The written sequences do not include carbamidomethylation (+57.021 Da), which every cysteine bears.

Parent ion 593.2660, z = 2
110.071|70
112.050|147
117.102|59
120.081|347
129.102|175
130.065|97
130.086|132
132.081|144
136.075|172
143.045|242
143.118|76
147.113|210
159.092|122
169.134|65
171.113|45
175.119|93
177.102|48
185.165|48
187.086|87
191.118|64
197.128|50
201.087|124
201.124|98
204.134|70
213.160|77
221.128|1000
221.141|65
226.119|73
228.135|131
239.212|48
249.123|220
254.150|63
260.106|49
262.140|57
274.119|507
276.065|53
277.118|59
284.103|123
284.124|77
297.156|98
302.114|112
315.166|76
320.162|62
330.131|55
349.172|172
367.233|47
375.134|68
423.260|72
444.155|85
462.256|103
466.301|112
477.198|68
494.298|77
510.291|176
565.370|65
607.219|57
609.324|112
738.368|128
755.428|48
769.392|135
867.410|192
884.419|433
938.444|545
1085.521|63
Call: DWDCVSYIK
Est. probability: 0.98
Formula: C53H76N12O17S
Mass error: +0.2 ppm
Observed mass: 1184.517 Da
Stretches of unproven order: D1-W2, C4-V5, Y7-I8
Ion assignments: {"y1-H2O": 129.102, "y1-NH3": 130.086, "Y immonium": 136.075, "y1": 147.113, "W immonium": 159.092, "a2": 274.119, "b2-H2O": 284.103, "b2": 302.114, "internal DCV": 375.134, "y3": 423.260, "y4": 510.291, "y6": 769.392, "y7": 884.419}

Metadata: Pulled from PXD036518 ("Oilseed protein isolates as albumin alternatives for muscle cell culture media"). Sample details: organism: Brassica napus; material: rapeseed protein isolate; extract: alkaline extraction, acid precipitation, soluble at pH 7.2, ultrafiltration 3 kDa. The proteins had been digested by trypsin. Fragmentation by HCD; spectra measured on Orbitrap Exploris 480.